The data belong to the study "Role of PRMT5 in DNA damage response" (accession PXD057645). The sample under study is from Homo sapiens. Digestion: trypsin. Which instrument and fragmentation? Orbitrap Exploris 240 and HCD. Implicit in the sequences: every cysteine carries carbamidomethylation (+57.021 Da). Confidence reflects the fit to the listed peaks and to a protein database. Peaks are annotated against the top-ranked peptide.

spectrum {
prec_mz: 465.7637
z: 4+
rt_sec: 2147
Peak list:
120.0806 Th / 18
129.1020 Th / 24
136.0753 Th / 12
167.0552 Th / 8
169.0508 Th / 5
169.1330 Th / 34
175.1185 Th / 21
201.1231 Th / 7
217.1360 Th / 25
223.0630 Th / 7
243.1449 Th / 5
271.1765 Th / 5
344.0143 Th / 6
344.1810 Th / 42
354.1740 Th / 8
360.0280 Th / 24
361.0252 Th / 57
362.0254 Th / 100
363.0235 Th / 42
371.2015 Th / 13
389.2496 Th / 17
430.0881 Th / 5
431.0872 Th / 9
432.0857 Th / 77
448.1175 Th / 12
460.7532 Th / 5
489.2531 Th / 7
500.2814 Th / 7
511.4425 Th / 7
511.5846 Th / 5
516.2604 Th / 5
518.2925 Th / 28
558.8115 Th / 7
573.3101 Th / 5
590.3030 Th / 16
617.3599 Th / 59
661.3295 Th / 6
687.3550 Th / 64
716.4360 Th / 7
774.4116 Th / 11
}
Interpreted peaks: Y immonium (136.0753); y1+ (175.1185); b2+ (243.1449); y2-NH3+ (271.1765); internal ETI (344.1810); b3-NH3+ (354.1740); b3+ (371.2015); y3+ (389.2496); y4-H2O+ (500.2814); b9++ (516.2604); y4+ (518.2925); y5+ (617.3599); internal PGKYSQ (661.3295)
Best match: KNQPGKYSQLVVETIR, 99%
Mods: none | Theoretical neutral mass: 1859.0265 Da | Precursor error: -0.4 ppm | Bond coverage: 7 of 15 | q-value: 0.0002 | Source protein: Histone H1.10 (H1-10, Q92522) | Order not fixed by the main ion series: K1-N2, P4-Q9, L10-V11, T14-I15